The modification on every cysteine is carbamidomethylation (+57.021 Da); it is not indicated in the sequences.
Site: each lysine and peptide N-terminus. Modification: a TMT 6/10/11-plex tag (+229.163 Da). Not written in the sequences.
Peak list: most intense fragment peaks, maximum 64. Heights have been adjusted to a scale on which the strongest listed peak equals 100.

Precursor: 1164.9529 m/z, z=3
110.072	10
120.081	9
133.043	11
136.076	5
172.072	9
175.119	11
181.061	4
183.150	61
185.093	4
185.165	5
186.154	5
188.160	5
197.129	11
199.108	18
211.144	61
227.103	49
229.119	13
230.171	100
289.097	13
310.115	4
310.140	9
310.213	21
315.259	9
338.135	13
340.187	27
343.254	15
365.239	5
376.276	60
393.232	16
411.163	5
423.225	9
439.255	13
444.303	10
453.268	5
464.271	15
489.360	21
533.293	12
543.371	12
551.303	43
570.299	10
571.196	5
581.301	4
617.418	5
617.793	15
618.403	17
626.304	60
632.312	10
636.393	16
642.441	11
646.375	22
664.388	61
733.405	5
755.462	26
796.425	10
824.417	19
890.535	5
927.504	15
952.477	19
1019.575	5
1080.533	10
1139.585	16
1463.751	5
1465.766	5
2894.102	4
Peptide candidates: none found
Observed mass: 3491.837 Da

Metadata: The material is from Mus musculus. Proteolysis: trypsin. The measurements used Q Exactive as the mass spectrometer and HCD for fragmentation.